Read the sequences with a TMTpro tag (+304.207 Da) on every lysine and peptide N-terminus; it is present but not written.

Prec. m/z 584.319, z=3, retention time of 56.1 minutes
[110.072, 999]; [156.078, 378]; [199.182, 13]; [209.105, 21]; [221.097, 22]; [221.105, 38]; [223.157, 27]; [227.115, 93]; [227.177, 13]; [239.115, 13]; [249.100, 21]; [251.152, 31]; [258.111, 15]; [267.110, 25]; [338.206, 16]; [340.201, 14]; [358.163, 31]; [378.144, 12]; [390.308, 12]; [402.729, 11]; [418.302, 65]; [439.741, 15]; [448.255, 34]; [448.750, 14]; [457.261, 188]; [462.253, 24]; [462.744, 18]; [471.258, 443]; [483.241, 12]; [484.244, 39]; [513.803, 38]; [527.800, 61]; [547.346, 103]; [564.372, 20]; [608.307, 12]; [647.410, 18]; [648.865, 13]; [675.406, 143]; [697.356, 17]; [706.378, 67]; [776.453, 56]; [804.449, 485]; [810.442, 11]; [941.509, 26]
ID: LEQEHLLEDIAH 0.99
Modified residues: only the fixed ones | Molecular formula: C71[13C]7H124N18[15N]2O25 | Monoisotopic mass: 1749.9222 Da | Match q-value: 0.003 | Measured neutral mass: 1749.935 Da | Residues the ladder does not order: L7-E8
Interpreted peaks:
  110.07 Imm-H
  156.08 y1
  199.18 int. LL-CO
  209.11 y2-H2O
  223.16 int. HL-CO
  227.12 y2
  227.18 int. LL
  239.12 int. EH-CO
  249.10 int. EH-H2O
  251.15 int. HL
  258.11 int. EQ
  267.11 int. EH
  340.20 y3
  358.16 int. LED
  390.31 a1
  418.30 b1
  462.25 b5-H2O 2+
  462.74 b5-NH3 2+
  471.26 b5 2+
  527.80 b6 2+
  547.35 b2
  647.41 a3
  648.87 b8 2+
  675.41 b3
  697.36 y6
  706.38 b9 2+
  776.45 a4
  804.45 b4
  810.44 y7
  941.51 b5

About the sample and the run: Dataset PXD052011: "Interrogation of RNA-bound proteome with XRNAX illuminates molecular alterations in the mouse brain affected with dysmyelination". Sampled organism(s): Mus musculus. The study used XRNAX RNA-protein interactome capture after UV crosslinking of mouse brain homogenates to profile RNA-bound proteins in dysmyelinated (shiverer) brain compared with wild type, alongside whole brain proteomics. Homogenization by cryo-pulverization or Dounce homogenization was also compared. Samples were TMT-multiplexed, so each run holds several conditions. The digesting enzyme was trypsin. Which instrument and fragmentation? Q Exactive HF-X and HCD.